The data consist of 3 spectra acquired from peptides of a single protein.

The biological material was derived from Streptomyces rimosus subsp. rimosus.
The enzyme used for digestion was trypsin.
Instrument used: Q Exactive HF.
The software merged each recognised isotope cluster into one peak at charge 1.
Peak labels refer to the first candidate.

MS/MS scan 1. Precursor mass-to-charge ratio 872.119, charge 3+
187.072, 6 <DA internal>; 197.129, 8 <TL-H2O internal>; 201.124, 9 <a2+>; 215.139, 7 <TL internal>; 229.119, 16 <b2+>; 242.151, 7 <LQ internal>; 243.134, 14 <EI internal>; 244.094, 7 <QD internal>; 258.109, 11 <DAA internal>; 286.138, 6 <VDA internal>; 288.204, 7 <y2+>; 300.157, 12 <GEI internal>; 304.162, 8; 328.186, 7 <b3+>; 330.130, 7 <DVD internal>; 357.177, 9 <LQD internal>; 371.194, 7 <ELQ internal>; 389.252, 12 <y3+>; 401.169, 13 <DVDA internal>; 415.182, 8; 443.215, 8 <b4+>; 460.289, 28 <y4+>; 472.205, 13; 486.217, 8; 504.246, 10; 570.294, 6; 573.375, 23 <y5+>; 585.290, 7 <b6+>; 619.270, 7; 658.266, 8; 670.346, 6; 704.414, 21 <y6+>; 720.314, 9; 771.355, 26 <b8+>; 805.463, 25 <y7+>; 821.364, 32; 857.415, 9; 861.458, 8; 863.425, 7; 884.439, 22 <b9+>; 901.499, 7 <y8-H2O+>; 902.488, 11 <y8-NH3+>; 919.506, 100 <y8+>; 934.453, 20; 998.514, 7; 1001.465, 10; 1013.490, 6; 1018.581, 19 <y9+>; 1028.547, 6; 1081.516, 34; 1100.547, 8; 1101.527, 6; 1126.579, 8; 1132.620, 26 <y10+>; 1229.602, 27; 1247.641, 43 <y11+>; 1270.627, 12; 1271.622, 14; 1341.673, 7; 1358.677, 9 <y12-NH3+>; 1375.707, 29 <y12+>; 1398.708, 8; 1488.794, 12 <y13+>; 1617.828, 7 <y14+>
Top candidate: IDVDAAGEILELQDNVNTMIATLR (prob. 0.99)

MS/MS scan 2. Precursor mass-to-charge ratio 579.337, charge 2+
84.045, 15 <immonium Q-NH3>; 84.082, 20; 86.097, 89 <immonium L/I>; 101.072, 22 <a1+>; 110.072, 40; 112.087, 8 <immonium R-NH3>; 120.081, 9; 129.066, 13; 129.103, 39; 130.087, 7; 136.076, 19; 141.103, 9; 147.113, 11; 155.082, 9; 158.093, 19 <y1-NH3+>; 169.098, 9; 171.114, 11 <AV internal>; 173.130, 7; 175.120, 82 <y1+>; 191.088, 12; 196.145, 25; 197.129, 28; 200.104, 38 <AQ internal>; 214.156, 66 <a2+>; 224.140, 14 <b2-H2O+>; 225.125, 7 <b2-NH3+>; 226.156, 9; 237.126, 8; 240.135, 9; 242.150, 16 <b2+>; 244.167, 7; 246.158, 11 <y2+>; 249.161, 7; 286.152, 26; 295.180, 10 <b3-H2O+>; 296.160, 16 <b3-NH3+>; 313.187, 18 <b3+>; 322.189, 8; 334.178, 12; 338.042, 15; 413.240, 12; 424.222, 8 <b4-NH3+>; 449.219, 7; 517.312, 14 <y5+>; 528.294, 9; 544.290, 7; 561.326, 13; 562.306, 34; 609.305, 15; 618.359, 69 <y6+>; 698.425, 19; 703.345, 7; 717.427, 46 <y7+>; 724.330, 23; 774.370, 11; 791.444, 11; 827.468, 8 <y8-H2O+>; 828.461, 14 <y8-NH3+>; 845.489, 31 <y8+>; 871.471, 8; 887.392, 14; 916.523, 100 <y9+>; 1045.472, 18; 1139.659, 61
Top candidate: QIAQVTTAVAR (prob. 0.99)

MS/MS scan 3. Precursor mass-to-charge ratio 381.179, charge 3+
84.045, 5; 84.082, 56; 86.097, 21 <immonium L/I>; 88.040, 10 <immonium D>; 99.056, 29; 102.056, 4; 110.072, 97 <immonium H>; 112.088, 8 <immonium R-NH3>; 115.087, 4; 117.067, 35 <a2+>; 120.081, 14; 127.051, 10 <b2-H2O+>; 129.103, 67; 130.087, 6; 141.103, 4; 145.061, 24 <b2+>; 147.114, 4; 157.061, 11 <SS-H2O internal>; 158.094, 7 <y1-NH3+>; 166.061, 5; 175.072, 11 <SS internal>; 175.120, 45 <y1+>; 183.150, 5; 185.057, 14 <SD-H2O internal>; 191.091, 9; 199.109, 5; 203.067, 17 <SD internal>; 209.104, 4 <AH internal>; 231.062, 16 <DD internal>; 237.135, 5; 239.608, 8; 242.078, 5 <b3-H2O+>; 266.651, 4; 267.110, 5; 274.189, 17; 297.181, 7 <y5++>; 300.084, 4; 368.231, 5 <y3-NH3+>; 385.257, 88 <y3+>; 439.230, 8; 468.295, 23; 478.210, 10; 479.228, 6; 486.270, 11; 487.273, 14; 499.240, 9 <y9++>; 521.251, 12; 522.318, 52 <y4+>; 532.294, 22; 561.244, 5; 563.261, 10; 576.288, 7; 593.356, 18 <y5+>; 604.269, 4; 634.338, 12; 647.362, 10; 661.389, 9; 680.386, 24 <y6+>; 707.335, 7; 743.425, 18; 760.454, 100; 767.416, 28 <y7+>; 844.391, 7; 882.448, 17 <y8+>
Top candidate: GSDDSSAHPLR (prob. 0.99)

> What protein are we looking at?
histidine kinase (rcsC, A0ABY3YXY5).